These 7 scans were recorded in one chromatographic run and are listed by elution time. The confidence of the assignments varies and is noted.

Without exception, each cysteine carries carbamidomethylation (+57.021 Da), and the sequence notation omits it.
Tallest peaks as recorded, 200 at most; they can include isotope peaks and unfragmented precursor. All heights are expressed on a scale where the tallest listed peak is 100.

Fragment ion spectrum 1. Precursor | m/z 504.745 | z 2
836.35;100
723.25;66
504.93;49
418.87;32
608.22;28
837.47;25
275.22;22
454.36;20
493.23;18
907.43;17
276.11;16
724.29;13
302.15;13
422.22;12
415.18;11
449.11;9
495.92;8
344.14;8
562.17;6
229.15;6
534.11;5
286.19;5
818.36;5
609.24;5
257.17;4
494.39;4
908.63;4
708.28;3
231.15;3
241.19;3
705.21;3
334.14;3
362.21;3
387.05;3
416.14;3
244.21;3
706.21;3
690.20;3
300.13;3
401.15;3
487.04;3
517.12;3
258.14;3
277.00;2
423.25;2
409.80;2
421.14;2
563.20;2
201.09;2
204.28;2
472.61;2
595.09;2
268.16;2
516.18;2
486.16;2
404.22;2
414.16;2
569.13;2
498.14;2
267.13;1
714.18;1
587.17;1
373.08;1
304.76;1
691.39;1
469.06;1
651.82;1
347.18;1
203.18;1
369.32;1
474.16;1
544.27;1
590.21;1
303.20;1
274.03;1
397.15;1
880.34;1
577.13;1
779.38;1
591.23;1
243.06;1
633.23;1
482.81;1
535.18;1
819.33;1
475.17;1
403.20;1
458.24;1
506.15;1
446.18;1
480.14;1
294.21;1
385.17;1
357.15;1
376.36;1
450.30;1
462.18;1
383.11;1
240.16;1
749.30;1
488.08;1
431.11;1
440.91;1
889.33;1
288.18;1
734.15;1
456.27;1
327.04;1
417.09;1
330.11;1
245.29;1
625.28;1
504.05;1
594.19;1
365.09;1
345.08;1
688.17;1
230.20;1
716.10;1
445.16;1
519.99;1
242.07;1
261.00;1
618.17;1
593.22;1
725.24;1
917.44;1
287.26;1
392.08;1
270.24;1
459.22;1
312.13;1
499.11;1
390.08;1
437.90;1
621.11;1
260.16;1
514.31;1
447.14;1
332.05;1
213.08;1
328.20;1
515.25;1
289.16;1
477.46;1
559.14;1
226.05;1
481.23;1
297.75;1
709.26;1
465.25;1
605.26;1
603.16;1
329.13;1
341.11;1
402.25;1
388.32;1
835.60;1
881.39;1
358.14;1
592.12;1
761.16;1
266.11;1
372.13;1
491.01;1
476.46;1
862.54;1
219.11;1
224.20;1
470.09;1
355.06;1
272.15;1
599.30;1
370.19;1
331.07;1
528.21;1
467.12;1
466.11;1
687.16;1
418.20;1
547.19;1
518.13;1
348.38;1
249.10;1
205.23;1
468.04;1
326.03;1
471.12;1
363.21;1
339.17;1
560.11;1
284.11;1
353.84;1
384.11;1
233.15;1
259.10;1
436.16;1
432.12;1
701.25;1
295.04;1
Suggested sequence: TGNGADAM[Oxidation]KK
Probability: 50%
Not ruled out: none of these 50%
Observed mass: 1007.475 Da
Fragment ions: 257.17 y2-H2O+, 275.22 y2+, 302.15 a4+, 401.15 b5+, 402.25 b5+ isotope, 422.22 y3+, 423.25 y3+ isotope, 454.36 y9++, 493.23 y4+, 494.39 y4+ isotope, 495.92 prec-H2O++, 608.22 y5+, 609.24 y5+ isotope, 907.43 y9+, 908.63 y9+ isotope

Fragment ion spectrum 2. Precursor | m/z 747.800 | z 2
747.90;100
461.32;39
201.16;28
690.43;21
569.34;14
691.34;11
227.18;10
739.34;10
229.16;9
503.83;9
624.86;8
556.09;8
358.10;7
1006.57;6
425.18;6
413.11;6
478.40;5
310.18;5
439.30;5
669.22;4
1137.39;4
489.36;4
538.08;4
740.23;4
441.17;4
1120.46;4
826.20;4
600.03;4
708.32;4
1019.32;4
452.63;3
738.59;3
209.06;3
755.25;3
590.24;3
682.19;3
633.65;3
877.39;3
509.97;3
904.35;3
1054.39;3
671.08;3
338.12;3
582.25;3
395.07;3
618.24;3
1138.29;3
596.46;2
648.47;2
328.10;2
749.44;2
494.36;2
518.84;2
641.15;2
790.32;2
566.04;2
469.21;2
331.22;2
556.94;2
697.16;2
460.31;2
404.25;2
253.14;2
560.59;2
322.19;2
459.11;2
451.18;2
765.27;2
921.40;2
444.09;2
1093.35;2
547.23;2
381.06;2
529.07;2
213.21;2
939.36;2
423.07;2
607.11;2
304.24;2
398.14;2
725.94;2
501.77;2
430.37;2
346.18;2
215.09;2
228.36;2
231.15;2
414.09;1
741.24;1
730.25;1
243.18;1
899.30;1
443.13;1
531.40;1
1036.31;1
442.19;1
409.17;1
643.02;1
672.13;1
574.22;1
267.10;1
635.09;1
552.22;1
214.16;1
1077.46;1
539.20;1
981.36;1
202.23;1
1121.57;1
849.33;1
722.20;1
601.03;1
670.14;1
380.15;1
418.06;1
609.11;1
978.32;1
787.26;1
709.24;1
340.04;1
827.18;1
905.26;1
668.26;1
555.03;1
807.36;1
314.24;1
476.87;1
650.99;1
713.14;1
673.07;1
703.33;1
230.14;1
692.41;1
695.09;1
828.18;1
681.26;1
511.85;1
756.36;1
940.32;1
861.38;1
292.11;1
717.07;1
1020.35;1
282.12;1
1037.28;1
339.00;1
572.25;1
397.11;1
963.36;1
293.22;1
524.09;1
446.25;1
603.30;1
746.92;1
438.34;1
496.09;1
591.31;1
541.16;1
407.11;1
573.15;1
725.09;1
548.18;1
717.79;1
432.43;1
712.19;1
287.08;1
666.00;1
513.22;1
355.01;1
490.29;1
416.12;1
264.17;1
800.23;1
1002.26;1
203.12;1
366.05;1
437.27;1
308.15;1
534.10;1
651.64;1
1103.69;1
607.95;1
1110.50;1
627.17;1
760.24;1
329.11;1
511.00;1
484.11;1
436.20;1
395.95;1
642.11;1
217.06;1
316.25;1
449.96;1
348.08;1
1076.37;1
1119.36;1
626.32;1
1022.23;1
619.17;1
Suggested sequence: MDGHDIAHEMMAH
Probability: 99%
Not ruled out: n/a
Molecular formula: C60H91N19O20S3; Source protein: Probable metal-binding protein YrpE (yrpE, O05410); Observed mass: 1493.585 Da
Fragment ions: 209.06 y2-H2O+, 227.18 y2+, 229.16 b2-H2O+, 358.10 y3+, 413.11 a4+, 423.07 b4-H2O+, 439.30 b8++, 441.17 b4+, 442.19 b4+ isotope, 461.32 y8-H2O++, 503.83 b9++, 538.08 b5-H2O+, 539.20 b5-H2O+ isotope, 556.09 b5+, 556.94 b5+ isotope, 569.34 b10++, 618.24 y5+, 619.17 y5+ isotope, 624.86 y11++, 669.22 b6+, 670.14 b6+ isotope, 722.20 b7-H2O+, 738.59 prec-H2O++, 755.25 y6+, 756.36 y6+ isotope, 826.20 y7+, 827.18 y7+ isotope, 877.39 b8+, 921.40 y8-H2O+, 939.36 y8+, 940.32 y8+ isotope, 1054.39 y9+, 1119.36 b10-H2O+, 1137.39 b10+, 1138.29 b10+ isotope

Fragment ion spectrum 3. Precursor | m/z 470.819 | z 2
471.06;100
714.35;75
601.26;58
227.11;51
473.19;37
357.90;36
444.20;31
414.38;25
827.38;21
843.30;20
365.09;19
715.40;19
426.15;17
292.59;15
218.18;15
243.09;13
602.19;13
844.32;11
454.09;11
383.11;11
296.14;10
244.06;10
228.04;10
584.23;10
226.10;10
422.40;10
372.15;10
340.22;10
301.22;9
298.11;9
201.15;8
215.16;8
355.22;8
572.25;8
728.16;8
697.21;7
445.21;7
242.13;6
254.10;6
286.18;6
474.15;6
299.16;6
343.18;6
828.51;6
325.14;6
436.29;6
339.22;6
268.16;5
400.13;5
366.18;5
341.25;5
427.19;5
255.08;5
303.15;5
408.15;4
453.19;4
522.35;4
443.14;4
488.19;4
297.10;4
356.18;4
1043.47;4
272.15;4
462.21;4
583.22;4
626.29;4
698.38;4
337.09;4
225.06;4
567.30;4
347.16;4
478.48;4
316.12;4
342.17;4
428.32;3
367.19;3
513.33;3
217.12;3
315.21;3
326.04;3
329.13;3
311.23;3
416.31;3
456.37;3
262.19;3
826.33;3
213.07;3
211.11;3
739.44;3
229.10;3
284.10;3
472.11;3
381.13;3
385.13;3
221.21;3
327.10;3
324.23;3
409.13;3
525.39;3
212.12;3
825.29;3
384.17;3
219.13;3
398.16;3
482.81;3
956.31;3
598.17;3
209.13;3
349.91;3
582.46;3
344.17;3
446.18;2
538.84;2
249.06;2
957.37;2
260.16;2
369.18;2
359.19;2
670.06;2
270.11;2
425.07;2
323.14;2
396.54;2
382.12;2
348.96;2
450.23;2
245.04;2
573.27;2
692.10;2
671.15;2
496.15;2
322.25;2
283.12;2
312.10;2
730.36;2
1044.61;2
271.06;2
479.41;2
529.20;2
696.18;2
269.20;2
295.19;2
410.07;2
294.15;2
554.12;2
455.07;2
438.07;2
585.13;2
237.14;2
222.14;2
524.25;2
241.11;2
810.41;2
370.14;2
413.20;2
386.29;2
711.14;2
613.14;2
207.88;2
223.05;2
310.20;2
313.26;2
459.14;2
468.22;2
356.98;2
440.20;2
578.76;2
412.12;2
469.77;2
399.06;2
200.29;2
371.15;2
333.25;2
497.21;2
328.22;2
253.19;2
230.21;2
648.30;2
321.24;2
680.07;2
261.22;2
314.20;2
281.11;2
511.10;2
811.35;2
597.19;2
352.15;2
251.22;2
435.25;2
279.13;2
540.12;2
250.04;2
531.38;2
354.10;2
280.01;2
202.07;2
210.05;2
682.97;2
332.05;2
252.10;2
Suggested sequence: LLKLNLAR
Probability: 30%
Not ruled out: LLLKNLAR 15%; none of these 55%
Observed mass: 939.623 Da
Fragment ions (best match): 209.13 b2-H2O+, 227.11 b2+, 355.22 b3+, 357.90 y6++, 359.19 y3+, 414.38 y7++, 473.19 y4+, 474.15 y4+ isotope, 714.35 y6+, 715.40 y6+ isotope, 827.38 y7+, 828.51 y7+ isotope

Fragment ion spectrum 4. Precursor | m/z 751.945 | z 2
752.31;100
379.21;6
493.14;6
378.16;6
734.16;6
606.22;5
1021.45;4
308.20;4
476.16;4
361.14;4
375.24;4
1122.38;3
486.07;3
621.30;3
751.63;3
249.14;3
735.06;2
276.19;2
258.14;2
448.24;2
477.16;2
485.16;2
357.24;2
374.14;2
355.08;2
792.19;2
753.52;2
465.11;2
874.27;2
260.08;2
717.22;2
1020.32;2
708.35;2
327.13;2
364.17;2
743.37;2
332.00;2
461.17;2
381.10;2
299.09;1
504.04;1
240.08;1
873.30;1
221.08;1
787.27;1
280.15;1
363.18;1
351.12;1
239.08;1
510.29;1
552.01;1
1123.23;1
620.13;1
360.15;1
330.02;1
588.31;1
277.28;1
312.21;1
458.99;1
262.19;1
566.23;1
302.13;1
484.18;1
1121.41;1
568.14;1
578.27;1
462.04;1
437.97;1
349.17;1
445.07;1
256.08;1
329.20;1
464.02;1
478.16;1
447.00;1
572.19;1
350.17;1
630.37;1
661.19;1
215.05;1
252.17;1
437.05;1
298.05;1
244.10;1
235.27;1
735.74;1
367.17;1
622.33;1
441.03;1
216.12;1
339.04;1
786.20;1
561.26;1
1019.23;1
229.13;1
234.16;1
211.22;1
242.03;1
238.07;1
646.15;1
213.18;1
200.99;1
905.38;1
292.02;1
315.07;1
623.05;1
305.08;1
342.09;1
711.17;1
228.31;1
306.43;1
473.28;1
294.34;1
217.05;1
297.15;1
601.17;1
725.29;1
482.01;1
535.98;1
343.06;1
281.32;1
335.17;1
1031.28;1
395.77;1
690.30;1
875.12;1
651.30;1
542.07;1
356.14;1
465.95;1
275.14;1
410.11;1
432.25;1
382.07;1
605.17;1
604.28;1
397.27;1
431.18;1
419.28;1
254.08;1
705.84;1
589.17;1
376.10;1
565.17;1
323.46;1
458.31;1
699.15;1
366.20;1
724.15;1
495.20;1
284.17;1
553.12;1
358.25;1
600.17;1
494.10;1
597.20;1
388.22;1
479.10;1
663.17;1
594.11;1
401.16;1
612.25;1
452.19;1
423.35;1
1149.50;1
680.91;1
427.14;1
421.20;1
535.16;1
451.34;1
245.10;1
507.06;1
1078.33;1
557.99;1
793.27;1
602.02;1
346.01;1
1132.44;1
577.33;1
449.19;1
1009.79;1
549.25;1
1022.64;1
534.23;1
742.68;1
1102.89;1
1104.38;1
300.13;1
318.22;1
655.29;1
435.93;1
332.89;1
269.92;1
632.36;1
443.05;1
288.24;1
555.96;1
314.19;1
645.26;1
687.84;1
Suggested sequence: not identified
Observed mass: 1501.875 Da

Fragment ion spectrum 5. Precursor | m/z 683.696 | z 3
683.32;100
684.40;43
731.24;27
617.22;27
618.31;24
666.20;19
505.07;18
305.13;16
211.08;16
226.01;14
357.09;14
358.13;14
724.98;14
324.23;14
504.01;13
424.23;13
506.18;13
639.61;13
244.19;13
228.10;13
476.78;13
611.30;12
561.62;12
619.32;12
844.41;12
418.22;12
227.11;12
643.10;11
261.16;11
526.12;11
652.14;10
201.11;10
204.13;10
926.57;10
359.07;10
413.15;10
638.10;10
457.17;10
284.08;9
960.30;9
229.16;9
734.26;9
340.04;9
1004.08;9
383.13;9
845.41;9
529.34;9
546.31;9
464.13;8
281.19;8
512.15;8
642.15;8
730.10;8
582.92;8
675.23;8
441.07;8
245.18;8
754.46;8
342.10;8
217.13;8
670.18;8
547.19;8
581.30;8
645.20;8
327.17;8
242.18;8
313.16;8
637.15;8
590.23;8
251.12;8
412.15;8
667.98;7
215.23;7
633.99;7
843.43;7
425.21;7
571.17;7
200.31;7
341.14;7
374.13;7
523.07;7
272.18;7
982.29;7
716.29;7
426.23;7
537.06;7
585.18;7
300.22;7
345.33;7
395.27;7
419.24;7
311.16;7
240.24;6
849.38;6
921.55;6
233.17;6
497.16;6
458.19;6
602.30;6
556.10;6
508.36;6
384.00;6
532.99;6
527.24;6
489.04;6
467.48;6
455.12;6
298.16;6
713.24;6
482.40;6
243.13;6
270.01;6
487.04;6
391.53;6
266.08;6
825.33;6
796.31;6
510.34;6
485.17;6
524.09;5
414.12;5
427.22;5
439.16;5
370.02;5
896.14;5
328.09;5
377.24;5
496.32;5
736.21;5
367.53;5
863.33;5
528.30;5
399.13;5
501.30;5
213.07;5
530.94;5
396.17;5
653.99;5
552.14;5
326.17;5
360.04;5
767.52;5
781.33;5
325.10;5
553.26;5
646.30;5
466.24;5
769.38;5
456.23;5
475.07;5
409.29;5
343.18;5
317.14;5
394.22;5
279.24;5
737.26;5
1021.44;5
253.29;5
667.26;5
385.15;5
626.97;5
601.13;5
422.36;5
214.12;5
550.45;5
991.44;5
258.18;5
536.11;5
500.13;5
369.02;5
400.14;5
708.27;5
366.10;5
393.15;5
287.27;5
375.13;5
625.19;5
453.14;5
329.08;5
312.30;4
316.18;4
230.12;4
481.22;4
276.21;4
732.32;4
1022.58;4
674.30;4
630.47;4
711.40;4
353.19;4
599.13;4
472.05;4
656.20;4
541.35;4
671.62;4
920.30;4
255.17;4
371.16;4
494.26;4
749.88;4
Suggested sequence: unidentified
Observed mass: 2048.066 Da

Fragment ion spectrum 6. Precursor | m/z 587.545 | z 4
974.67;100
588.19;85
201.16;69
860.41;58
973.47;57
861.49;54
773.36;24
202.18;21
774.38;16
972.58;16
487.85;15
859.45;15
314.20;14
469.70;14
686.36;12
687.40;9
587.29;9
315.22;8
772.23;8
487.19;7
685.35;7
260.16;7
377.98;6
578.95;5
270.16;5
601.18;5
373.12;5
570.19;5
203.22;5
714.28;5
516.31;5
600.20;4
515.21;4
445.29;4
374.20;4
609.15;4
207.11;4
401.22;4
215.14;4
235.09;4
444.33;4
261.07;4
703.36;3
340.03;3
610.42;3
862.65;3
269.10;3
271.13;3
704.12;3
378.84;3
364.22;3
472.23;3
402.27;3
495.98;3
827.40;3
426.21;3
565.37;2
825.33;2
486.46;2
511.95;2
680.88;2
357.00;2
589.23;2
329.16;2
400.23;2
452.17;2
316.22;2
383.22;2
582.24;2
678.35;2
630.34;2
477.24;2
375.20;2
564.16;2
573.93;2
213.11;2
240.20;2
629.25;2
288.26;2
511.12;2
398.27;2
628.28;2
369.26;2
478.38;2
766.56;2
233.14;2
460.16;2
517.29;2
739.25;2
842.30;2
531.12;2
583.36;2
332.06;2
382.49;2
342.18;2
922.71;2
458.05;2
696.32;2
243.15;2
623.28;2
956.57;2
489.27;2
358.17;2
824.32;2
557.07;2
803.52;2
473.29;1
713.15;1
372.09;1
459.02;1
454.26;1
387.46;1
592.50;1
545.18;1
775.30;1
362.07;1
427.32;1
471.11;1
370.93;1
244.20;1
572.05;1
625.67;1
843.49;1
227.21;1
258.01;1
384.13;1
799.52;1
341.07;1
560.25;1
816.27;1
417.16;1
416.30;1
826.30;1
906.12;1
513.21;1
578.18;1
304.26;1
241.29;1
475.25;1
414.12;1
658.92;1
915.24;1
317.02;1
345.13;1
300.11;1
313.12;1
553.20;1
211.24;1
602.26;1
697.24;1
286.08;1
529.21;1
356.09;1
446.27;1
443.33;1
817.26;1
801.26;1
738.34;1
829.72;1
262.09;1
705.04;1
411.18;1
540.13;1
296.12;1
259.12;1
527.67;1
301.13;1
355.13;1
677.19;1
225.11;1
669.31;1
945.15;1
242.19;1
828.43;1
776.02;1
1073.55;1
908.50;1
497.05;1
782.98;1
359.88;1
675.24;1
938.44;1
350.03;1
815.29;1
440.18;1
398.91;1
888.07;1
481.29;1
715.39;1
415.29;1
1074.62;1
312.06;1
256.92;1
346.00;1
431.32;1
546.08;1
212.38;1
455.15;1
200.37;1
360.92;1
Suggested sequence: no confident match
Observed mass: 2346.151 Da

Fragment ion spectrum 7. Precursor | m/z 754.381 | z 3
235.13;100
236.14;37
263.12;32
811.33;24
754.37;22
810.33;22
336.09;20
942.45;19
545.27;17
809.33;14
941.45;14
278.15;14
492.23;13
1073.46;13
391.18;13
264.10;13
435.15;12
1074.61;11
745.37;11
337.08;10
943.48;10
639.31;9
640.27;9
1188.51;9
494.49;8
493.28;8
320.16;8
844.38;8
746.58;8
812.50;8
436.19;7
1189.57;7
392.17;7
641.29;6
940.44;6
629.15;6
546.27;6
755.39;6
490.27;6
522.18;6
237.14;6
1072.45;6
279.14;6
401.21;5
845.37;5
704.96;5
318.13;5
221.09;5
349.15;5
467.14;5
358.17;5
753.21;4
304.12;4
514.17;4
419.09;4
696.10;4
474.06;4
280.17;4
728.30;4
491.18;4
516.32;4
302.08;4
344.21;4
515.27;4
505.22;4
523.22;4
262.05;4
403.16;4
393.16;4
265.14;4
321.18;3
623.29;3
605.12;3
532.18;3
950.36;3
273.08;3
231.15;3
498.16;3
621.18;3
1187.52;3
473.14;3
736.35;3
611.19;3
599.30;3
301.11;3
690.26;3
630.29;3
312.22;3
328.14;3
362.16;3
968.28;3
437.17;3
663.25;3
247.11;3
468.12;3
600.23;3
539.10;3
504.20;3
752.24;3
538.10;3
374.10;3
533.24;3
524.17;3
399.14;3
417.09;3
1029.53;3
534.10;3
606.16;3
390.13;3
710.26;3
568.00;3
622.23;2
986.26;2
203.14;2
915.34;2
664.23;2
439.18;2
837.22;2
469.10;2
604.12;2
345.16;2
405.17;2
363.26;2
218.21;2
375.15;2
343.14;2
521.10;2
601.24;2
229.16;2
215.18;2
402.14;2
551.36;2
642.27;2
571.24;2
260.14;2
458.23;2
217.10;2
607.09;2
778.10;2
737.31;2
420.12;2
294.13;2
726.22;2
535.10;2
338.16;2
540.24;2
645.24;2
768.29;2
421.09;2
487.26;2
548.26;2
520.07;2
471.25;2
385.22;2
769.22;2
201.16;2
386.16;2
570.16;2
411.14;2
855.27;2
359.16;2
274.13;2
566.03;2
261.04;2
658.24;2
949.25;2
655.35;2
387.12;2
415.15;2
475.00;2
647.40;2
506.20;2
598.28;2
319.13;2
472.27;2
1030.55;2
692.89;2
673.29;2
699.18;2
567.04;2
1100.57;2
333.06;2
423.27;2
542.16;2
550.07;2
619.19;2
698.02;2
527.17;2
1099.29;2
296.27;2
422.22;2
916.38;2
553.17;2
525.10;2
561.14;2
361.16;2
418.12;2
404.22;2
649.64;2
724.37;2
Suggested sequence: MADPTIVEEVM[Oxidation]NAVSIPVMAK
Probability: 90%
Not ruled out: n/a
Molecular formula: C97H165N23O32S3; Source protein: Pyridoxal 5'-phosphate synthase subunit PdxS (pdxS, P37527); Observed mass: 2260.121 Da
Fragment ions: 203.14 b2+, 218.21 y2+, 318.13 b3+, 349.15 y3+, 545.27 y5+, 546.27 y5+ isotope, 745.37 y7+, 844.38 y8+, 845.37 y8+ isotope

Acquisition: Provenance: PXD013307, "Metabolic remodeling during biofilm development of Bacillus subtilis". Sample source (organism): Bacillus subtilis subsp. subtilis NCIB 3610 = ATCC 6051 = DSM 10. Sample conditions: strain: NCIB 3610; material: pellicle biofilm cells; time: 28 h. Enzyme: trypsin. Peptide fragmentation: HCD. Fragment masses are of low resolution, good to about 0.5 m/z.